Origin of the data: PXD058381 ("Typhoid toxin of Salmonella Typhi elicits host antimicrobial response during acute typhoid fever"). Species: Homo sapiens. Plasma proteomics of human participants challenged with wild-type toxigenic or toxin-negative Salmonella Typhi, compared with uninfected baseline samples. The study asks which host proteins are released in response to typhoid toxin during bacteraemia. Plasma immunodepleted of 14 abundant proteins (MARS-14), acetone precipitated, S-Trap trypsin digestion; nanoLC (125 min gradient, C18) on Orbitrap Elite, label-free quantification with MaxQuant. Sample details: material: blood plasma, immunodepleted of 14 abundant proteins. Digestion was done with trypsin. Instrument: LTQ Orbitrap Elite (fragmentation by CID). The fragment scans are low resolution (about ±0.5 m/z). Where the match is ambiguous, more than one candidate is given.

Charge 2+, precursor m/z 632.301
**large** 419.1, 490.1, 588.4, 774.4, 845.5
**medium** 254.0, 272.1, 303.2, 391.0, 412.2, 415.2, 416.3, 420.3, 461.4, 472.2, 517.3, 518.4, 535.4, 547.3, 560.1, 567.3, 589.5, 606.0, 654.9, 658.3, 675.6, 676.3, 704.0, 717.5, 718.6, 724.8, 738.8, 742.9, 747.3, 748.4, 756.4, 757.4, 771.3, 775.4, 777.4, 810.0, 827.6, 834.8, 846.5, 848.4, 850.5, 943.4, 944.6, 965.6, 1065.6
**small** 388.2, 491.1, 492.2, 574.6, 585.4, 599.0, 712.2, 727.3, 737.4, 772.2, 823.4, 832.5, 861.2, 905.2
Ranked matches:
1. (fo)-ENFAGEATLQR, 0.90
Modifications: formylation on the N-terminus; Formula: C53H82N16O20; Monoisotopic mass: 1262.5891 Da; Intensity explained: 62%; Bond coverage: 8 of 10; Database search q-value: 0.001; Neutral mass: 1262.587 Da
Fragment ions: 254.0 b_2-18; 272.1 b_2; 303.2 y_2; 416.3 y_3; 419.1 b_3; 472.2 b_4-18; 490.1 b_4; 491.1 b_4 13C; 517.3 y_4; 518.4 y_4 13C; 547.3 b_5; 588.4 y_5; 589.5 y_5 13C; 658.3 b_6-18; 676.3 b_6; 717.5 y_6; 747.3 b_7; 748.4 b_7 13C; 756.4 y_7-18; 774.4 y_7; 775.4 y_7 13C; 845.5 y_8; 846.5 y_8 13C; 848.4 b_8; 943.4 b_9-18; 944.6 b_9-18 13C